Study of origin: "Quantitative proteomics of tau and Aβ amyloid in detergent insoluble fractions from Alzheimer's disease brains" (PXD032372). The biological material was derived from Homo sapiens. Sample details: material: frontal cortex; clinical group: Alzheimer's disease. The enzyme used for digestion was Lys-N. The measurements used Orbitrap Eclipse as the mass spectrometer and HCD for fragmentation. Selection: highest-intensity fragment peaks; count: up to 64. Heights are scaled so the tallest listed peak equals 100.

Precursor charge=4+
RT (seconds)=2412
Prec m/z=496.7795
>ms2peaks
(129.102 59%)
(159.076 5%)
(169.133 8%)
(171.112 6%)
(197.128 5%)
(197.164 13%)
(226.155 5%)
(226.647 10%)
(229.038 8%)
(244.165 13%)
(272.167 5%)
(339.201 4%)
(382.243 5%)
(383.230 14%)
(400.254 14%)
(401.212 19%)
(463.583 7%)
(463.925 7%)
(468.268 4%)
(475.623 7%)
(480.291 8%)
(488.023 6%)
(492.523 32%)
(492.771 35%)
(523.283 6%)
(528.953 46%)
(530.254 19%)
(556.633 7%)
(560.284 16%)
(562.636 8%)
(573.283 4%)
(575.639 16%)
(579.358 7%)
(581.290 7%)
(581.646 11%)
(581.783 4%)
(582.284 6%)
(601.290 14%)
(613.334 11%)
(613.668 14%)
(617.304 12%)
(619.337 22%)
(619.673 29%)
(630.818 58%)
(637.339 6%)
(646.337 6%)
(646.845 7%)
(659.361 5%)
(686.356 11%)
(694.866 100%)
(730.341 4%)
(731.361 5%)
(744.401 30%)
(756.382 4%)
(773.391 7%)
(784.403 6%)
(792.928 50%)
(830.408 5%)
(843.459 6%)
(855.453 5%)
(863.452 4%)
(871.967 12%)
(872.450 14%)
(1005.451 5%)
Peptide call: KIGTPVKVRFQEAEERP, probability 99%
Mass error: -0.6 ppm
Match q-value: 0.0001
Species: Homo sapiens
Measured neutral mass: 1983.089 Da
Order not shown by the fragments: F10-Q11, R16-P17
Identified fragments:
* 159.08 = internal GT
* 169.13 = internal PV-28
* 171.11 = internal IG
* 197.13 = internal PV
* 272.17 = y2
* 382.24 = b4-18
* 383.23 = b4-17
* 400.25 = b4
* 401.21 = y3
* 463.58 = y11(3+)
* 480.29 = b5-17
* 492.52 = precursor-17(4+)
* 492.77 = precursor-17(4+) isotope
* 528.95 = y13(3+)
* 530.25 = y4
* 562.64 = y14(3+)
* 579.36 = b6-17
* 581.29 = y9(2+)
* 581.65 = y15(3+)
* 601.29 = y5
* 619.34 = y16(3+)
* 619.67 = y16(3+) isotope
* 630.82 = y10(2+)
* 686.36 = y11-17(2+)
* 694.87 = y11(2+)
* 730.34 = y6
* 744.40 = y12(2+)
* 784.40 = y13-17(2+)
* 792.93 = y13(2+)
* 843.46 = y14(2+)
* 863.45 = y15-17(2+)
* 871.97 = y15(2+)
* 1005.45 = y8